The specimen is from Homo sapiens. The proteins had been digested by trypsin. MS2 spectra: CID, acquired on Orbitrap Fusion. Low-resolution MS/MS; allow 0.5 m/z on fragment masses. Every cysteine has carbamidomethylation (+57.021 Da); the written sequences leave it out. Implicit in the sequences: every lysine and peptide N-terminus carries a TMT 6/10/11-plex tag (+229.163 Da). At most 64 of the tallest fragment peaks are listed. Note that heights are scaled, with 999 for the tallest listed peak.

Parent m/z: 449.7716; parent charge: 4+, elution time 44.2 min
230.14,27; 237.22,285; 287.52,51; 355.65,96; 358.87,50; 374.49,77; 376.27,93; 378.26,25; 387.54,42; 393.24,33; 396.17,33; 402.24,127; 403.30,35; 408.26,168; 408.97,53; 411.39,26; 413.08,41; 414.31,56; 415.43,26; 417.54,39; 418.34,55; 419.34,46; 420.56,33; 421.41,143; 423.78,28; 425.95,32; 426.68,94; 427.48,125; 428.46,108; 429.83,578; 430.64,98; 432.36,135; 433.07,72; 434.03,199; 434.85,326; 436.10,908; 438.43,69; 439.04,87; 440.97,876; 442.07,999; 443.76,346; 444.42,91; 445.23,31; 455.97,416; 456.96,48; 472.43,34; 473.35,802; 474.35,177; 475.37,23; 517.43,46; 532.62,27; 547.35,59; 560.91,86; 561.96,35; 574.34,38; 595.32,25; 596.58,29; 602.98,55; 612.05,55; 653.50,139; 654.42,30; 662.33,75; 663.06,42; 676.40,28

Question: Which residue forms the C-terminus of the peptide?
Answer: K = lysine.

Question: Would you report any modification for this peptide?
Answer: None.

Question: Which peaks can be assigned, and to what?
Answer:
ion	m/z
y1 +K	376.27
y2 +P	473.35
y2 2+	237.22
y3 +T	574.34
y7 2+	443.76
b4 2+	455.97
b9 3+	442.07
b9-H2O 2+	653.50
y2 isotope	474.35

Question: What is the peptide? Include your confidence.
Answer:
* KEGHPGGTTPK [firm]

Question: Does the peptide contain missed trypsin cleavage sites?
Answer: Missed after K1; count 1.

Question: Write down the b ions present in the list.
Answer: b4 and b9.